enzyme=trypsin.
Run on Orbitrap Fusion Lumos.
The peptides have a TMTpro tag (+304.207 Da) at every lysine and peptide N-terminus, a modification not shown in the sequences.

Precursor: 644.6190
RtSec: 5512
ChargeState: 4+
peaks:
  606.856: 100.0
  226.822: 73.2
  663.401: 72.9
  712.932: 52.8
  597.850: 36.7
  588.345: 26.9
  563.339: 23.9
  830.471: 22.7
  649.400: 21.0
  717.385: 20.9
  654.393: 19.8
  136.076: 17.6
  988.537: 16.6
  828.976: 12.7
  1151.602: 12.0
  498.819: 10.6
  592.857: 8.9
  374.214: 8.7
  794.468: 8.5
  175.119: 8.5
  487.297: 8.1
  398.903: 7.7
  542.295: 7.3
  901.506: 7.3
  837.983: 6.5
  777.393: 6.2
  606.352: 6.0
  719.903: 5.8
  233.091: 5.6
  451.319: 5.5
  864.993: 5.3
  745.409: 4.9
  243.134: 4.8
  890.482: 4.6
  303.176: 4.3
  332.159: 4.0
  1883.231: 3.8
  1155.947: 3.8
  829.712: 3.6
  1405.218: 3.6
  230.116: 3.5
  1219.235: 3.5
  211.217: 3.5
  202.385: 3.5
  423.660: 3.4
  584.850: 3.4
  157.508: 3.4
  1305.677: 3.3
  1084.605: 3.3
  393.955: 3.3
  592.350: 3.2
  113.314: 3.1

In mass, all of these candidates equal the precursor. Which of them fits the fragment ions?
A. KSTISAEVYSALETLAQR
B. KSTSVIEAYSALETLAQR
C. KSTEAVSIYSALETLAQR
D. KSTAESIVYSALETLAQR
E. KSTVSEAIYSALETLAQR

Result: D, KSTAESIVYSALETLAQR. Matches among the b and y ions: 14 for A, 13 for B, 14 for C, 17 for D and 13 for E.

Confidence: 99%
Explained peaks: 606.856 b6++, 663.401 b7++, 712.932 b8++, 597.850 b6-H2O++, 588.345 y5, 563.339 b5++, 830.471 y7, 717.385 y6, 654.393 b7-H2O++, 136.076 imm. Y, 988.537 y9, 828.976 b10-H2O++, 1151.602 y10, 498.819 b4++, 374.214 y3, 794.468 b9++, 175.119 y1, 487.297 y4, 901.506 y8, 837.983 b10++, 864.993 b11-NH3++, 243.134 LE internal, 303.176 y2